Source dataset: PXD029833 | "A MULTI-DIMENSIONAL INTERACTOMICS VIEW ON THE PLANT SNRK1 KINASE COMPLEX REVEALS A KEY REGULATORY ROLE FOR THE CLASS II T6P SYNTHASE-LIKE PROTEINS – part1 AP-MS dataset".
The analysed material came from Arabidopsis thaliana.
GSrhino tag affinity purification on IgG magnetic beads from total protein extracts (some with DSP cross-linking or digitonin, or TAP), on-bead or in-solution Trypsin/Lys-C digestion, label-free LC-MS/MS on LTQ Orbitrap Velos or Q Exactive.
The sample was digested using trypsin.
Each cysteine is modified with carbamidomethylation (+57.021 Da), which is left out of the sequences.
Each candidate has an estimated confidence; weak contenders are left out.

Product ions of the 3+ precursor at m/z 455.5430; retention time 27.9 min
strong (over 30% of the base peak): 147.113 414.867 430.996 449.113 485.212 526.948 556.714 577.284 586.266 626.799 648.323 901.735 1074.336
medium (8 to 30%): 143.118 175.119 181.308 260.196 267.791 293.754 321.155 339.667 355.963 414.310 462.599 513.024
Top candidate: AFHETMADSDLK
Reliability: 0.99
Modifications: none; Calculated mass: 1363.6078 Da; Precursor mass error: -0.5 ppm; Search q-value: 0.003; Protein: 26S proteasome non-ATPase regulatory subunit 2 homolog A (RPN1A, Q9SIV2); Neutral mass: 1363.607 Da; Order not fixed by the main ion series: A1-E4, D8-D10
Fragment annotation: 147.113 = y_1; 260.196 = y_2; 485.212 = b_4; 577.284 = y_5; 586.266 = b_5; 648.323 = y_6